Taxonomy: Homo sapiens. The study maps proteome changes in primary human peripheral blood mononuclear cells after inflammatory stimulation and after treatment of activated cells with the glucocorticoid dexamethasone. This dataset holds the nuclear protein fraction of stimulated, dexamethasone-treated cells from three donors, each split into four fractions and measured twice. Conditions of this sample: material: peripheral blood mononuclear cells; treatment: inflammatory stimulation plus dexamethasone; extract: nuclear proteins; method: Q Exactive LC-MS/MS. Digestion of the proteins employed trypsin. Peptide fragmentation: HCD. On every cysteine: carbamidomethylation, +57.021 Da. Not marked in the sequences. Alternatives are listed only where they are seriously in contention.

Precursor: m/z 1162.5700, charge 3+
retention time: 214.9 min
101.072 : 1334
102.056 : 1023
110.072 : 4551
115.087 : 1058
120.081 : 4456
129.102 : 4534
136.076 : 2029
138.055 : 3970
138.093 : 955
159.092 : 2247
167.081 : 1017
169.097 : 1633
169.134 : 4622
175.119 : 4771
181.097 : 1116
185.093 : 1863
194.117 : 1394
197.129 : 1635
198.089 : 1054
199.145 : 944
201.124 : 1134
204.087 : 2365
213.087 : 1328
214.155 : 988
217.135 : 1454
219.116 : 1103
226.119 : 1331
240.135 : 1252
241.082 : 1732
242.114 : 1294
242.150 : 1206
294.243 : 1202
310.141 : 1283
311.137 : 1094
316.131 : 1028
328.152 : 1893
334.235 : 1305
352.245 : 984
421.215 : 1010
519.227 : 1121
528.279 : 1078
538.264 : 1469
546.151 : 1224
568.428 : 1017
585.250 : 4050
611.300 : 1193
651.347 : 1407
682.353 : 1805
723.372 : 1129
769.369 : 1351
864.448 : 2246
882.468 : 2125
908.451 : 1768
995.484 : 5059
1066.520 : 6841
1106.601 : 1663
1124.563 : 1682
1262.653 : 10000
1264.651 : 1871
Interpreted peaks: 175.119: y1 +R | 226.119: y3++ +FE | 538.264: y4 +S | 651.347: y5 +L | 908.451: y7 +WA | 995.484: y8 +S | 1066.520: y9 +A | 1262.653: y11 +PV | 682.353: b7 | 769.369: b8 +S | 882.468: b9 +L | 864.448: b9-H2O | 167.081: internal PS-H2O | 169.134: internal PV-CO | 185.093: internal PS | 197.129: internal PV | 201.124: internal SL | 242.114: internal PSG | 310.141: internal PTE-H2O | 328.152: internal PTE | 585.250: internal PTEEQ | 101.072: Imm-Q | 102.056: Imm-E | 110.072: Imm-H | 120.081: Imm-F | 159.092: Imm-W
Interpretation: GSSLSIHSLPSGPSSPFPTEEQPVASWALSFER as its M+1 isotope (confidence 0.70); alternatively GSSLSIHSLPSGPSSPFPTEEQ[Deamidated]PVASWALSFER (confidence 0.15)
Precursor neutral mass: 3484.688 Da (M+1 peak)